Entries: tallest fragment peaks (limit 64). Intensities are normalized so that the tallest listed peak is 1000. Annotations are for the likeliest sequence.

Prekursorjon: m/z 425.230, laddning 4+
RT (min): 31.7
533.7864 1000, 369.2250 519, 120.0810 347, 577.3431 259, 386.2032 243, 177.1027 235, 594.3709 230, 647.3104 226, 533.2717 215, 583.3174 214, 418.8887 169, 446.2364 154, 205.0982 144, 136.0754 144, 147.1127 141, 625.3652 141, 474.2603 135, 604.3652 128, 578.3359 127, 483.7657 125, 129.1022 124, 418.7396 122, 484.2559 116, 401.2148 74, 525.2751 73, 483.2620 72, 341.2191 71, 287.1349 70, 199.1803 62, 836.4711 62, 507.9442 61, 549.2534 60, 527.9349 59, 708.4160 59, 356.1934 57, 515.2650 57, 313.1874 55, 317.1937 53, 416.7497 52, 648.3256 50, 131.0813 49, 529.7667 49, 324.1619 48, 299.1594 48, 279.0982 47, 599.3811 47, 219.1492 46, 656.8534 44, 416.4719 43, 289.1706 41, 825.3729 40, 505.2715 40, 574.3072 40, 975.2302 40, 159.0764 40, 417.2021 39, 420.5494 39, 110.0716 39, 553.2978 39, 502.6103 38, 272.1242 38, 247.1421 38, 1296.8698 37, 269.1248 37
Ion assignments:
y1: 147.1127
y3: 341.2191
y5: 594.3709
y6: 708.4160
y7: 836.4711
y7^2: 418.7396
y8^2: 483.2620
y9^2: 533.7864
y9^3: 356.1934
y10^2: 583.3174
y11^2: 656.8534
b2: 159.0764
b3: 287.1349
b4: 386.2032
b5: 533.2717
y1-H2O: 129.1022
y5-NH3: 577.3431
y8-H2O^2: 474.2603
y9-NH3^2: 525.2751
b3-H2O: 269.1248
b5-H2O: 515.2650
a2: 131.0813
internal-VF-CO: 219.1492
internal-VF: 247.1421
immonium F: 120.0810
Putative peptide: GTQVFVTEQNPRPPK
How sure: 99%
Intensity explained: 52%
Bonds covered: 11 of 14
Protein's organism: Homo sapiens
Measured neutral mass: 1696.891 Da
Residues the ladder does not order: G1-T2, P11-R12

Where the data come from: The sample was prepared from Homo sapiens. Protease for the digest: trypsin. Precursor fragmentation: HCD.